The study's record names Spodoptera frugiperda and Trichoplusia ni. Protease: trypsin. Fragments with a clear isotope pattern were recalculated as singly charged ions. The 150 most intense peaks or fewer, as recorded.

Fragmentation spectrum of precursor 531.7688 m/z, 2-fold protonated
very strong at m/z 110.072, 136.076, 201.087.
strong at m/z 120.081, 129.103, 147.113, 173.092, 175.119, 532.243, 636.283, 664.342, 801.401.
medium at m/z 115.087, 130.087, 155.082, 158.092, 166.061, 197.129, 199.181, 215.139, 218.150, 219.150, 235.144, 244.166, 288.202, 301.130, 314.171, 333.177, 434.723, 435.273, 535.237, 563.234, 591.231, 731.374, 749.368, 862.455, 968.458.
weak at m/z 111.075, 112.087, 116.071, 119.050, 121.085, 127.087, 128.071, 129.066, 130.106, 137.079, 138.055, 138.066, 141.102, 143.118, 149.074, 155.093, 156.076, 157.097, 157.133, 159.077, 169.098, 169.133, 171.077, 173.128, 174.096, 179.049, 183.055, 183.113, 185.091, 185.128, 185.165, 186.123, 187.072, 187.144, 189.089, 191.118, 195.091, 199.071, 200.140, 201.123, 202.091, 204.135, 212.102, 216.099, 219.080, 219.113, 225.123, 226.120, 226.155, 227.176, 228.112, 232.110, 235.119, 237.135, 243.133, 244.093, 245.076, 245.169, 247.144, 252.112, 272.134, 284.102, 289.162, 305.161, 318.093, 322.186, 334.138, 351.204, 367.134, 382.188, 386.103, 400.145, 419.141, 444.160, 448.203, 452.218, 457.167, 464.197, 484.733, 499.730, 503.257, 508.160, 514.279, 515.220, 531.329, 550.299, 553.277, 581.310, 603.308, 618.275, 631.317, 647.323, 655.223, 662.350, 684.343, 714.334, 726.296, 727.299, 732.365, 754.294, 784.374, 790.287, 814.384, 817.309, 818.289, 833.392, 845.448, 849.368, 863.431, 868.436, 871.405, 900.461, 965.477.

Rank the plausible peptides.
1) AELLTSDDAK - 99%

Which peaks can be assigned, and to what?
129.103 is y1-H2O, 130.087 is y1-NH3, 130.106 is y1-H2O M+1, 147.113 is y1, 173.092 is a2, 174.096 is a2 M+1, 200.140 is y2-H2O, 201.087 is b2, 201.123 is y2-NH3, 202.091 is b2 M+1, 218.150 is y2, 314.171 is b3, 318.093 is int SDD, 333.177 is y3, 419.141 is int TSDD, 448.203 is y4, 535.237 is y5, 618.275 is y6-H2O, 636.283 is y6, 749.368 is y7, 862.455 is y8

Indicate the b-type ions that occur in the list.
b2 and b3.

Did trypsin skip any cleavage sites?
Zero.

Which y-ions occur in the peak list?
y1, y2, y3, y4, y5, y6, y7 and y8.

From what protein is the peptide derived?
SFRICE_014130 (LOC118280960, A0A2H1WE80, Spodoptera frugiperda), residues 92 to 101.